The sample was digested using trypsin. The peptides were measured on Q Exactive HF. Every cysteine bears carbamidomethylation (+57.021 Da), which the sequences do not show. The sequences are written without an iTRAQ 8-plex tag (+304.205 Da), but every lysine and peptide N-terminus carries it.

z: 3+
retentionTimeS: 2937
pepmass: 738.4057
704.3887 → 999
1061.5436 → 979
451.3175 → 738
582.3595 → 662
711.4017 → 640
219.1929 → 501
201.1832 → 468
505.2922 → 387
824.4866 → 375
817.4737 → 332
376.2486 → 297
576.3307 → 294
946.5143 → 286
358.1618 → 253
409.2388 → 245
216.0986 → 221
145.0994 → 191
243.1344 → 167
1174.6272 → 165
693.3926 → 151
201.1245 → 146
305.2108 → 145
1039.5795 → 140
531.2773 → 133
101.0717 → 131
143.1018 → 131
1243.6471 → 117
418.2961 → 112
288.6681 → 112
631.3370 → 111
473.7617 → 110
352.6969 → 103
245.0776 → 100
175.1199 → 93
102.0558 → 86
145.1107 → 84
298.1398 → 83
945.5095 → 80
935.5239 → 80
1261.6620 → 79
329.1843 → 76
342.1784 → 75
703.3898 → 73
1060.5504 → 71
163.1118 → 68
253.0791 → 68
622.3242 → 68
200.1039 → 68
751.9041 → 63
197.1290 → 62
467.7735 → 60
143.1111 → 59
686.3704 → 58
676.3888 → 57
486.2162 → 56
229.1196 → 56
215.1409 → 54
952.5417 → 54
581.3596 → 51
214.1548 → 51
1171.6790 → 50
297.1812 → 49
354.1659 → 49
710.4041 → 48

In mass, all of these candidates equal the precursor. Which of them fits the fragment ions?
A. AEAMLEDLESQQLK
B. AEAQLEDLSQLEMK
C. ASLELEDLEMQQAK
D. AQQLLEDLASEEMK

Best fit: B

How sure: 99%
Peaks accounted for:
451.3175 y1
582.3595 y2
711.4017 y3
824.4866 y4
952.5417 y5
1039.5795 y6
376.2486 b1
505.2922 b2
576.3307 b3
704.3887 b4
817.4737 b5
946.5143 b6
1061.5436 b7
1174.6272 b8
1261.6620 b9
693.3926 y3-H2O
935.5239 y5-NH3
467.7735 y5-H2O²⁺
1243.6471 b9-H2O
200.1039 internal AQ
201.1245 internal LS
215.1409 internal LE-CO
216.0986 internal SQ
229.1196 internal DL
243.1344 internal LE
245.0776 internal ED
329.1843 internal LSQ
358.1618 internal LED
486.2162 internal QLED
101.0717 imm. Q
102.0558 imm. E
305.2108 whole tag